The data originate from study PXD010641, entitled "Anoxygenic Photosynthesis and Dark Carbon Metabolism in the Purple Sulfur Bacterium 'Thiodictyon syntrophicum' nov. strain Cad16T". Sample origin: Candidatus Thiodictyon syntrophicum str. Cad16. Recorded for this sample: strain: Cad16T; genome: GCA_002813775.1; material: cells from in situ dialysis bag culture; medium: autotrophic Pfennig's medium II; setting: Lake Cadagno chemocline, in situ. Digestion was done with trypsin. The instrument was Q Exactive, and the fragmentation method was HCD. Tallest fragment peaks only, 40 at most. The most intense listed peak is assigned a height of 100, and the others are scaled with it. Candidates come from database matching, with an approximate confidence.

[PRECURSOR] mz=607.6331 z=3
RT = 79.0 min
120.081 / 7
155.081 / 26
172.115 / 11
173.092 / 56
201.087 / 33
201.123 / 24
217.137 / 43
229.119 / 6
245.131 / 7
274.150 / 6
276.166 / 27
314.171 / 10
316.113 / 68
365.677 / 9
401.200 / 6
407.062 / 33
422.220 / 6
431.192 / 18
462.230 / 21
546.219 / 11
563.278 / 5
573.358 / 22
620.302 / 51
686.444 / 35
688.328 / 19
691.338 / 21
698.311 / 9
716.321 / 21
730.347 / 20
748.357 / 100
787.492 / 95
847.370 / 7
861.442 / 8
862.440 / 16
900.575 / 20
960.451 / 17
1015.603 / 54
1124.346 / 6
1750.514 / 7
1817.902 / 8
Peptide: MLPGFEDGLIGAGTGETR
Estimated confidence: secure, 99%
Runners-up: n/a
Elemental formula: C78H125N21O27S
Mass error: +0.0 ppm
Share of listed intensity explained: 39%
Order not fixed by the main ion series: M1-L2, P3-G8, G15-E16, T17-R18
Fragment ions: Imm-F 120.081 | a(2) 217.137 | b(2) 245.131 | y(2) 276.166 | y(8)-H2O++ 365.677 | y(9)-H2O++ 422.220 | int PGFE 431.192 | y(4) 462.230 | int PGFED 546.219 | y(5) 563.278 | y(6) 620.302 | y(7) 691.338 | y(8)-H2O 730.347 | y(8) 748.357 | b(8) 847.370 | y(9) 861.442 | b(9) 960.451
Probable co-eluting peptide: AEDITLAEILK/2 at m/z 608.35, with b(2) 201.087 | b(3) 316.113 | y(5) 573.358 | y(6) 686.444 | y(7) 787.492 | y(8) 900.575 | y(9) 1015.603